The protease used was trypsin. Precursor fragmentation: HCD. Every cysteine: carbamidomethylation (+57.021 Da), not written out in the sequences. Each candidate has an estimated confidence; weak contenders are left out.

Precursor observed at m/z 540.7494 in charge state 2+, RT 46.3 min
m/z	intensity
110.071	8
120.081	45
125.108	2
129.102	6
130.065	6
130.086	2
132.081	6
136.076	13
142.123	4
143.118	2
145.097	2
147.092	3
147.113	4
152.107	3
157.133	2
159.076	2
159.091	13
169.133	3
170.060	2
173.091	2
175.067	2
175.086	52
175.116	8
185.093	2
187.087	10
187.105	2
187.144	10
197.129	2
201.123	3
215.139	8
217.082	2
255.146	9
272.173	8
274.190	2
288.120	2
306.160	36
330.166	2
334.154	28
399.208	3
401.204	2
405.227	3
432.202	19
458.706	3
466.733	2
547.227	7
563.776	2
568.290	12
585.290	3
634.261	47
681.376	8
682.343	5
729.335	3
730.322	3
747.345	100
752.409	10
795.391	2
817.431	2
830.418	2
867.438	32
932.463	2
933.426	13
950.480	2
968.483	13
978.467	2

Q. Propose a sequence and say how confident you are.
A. FWLSDCPR
How sure: 99%

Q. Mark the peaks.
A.
175.116  y1
272.173  y2
432.202  y3
547.227  y4
634.261  y5
747.345  y6
933.426  y7
334.154  b2
255.146  y2-17
729.335  y6-18
730.322  y6-17
458.706  y7-17^2
306.160  a2
201.123  internal-LS
120.081  imm(F)
159.091  imm(W)
Likely co-fragmented peptide: LTDALYMVR, charge 2, m/z 541.29; its peaks: b2 215.139, y2 274.190, b3 330.166, b4 401.204, y3 405.227, y4 568.290, y5 681.376, y6 752.409, y7 867.438, y8 968.483